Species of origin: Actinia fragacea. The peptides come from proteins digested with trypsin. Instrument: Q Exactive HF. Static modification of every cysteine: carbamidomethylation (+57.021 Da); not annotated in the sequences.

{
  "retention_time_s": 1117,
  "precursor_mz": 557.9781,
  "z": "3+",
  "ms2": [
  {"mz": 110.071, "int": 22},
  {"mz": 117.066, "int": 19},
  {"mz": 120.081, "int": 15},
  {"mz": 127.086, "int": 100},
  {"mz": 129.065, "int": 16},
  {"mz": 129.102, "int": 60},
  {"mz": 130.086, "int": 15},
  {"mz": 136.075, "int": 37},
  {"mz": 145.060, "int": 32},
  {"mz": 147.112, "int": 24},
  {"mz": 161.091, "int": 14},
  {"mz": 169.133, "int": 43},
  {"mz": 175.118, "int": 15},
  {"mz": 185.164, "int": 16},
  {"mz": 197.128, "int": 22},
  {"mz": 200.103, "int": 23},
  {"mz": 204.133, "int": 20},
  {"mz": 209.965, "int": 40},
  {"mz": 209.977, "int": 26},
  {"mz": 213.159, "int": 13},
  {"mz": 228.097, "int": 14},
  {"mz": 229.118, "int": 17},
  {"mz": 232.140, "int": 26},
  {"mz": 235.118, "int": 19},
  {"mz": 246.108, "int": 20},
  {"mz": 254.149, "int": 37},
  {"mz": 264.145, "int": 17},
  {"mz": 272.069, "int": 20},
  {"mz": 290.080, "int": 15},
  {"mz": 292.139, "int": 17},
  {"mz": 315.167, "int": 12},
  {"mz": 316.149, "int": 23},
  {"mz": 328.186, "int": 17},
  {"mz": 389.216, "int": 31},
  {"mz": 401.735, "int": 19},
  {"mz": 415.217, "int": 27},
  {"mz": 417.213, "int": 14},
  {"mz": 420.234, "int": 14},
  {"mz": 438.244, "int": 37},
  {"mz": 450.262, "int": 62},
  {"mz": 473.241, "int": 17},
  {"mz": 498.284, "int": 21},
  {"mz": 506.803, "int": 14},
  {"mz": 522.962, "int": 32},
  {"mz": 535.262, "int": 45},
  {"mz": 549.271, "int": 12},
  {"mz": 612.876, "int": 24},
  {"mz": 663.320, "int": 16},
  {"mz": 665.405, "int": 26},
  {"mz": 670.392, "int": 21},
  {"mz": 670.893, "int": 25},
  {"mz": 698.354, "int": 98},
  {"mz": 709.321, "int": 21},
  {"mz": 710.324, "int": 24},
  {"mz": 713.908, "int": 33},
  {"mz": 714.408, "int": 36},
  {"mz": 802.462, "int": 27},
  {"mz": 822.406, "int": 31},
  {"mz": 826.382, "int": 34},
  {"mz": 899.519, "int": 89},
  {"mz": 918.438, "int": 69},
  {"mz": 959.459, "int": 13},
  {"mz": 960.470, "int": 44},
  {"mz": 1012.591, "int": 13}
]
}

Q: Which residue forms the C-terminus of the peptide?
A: K, that is, lysine.

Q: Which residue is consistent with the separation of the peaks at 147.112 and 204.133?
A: The observed gap, 57.021, agrees with the residue mass of glycine (G), 57.021.

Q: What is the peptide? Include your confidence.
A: SGTSDIVLPHKVPHGK - 0.99

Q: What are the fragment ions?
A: 899.519 (y8), 450.262 (y8++), 129.102 (y1-H2O), 438.244 (y4), 714.408 (y13++ isotope), 713.908 (y13++), 145.060 (b2), 802.462 (y7), 415.217 (internal SDIV), 665.405 (y6), 670.893 (y12++ isotope), 147.112 (y1), 612.876 (y11++), 316.149 (internal SDI), 110.071 (H immonium), 498.284 (y9-NH3++), 670.392 (y12++), 246.108 (b3), 204.133 (y2), 117.066 (a2), 401.735 (y7++), 328.186 (internal DIV), 292.139 (internal PHG), 130.086 (y1-NH3), 420.234 (y4-H2O), 228.097 (b3-H2O), 506.803 (y9++), 1012.591 (y9)